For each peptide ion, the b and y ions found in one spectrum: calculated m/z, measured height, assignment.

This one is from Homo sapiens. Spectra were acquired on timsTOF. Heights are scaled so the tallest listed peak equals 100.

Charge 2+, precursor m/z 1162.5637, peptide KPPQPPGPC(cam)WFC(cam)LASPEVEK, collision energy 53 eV
451.2664 82 b4
601.3192 100 y5
759.3883 35 y7
872.4724 65 y8
1145.5560 51 b10
1292.6245 22 b11

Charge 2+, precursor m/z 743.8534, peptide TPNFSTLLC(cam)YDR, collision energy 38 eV
313.1506 39 b3
453.2092 86 y3
460.2191 21 b4
547.2511 70 b5
613.2399 100 y4
648.2988 34 b6
726.3239 100 y5
761.3828 44 b7
839.4080 83 y6
874.4669 90 b8
940.4557 56 y7
1027.4877 62 y8
1034.4976 37 b9
1174.5562 47 y9
1288.5990 22 y10

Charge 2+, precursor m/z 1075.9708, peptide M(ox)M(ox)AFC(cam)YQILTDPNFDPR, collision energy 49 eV
272.1717 100 y2
513.1836 94 b4
648.3100 56 y5
745.3628 70 y6
836.2776 44 b6
860.3897 29 y7
961.4374 47 y8
1074.5215 42 y9
1077.4202 54 b8
1187.6055 29 y10

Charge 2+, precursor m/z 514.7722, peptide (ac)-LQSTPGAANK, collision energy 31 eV
284.1605 44 b2
371.1925 100 b3
472.2402 67 b4
557.3042 47 y6
626.3144 71 b6
658.3519 53 y7
697.3516 74 b7
745.3839 77 y8

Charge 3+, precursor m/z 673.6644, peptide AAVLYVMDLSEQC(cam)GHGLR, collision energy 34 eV
242.1499 58 b3
345.2245 36 y3
350.1714 25 y6 2+
355.2340 100 b4
478.7220 22 y8 2+
482.2834 46 y4
518.2973 42 b5
522.2380 60 y9 2+
539.3049 5 y5
578.7800 51 y10 2+
617.3657 29 b6
636.2935 20 y11 2+
699.3355 44 y6
701.8137 56 y12 2+
751.3480 87 y13 2+
827.3941 27 y7
832.8796 67 y14 2+
889.4216 42 y15 2+
956.4367 41 y8
1043.4688 92 y9
1156.5527 25 y10
1402.6202 10 y12

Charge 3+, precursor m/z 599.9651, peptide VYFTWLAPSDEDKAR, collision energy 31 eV
263.1390 95 b2
374.2510 97 y3
459.2198 91 y8 2+
494.7383 97 y9 2+
511.2551 78 b4
551.2804 85 y10 2+
618.3206 50 y5
694.8439 86 y12 2+
697.3344 100 b5
881.4556 71 b7
917.4323 50 y8
988.4694 54 y9
1101.5535 21 y10

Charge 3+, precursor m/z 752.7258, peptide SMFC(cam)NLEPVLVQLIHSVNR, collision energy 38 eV
475.2623 53 y4
612.3212 72 y5
687.9144 82 y12 2+
808.9778 100 y14 2+
838.4894 45 y7
865.9992 44 y15 2+
1178.7004 25 y10
1374.8217 39 y12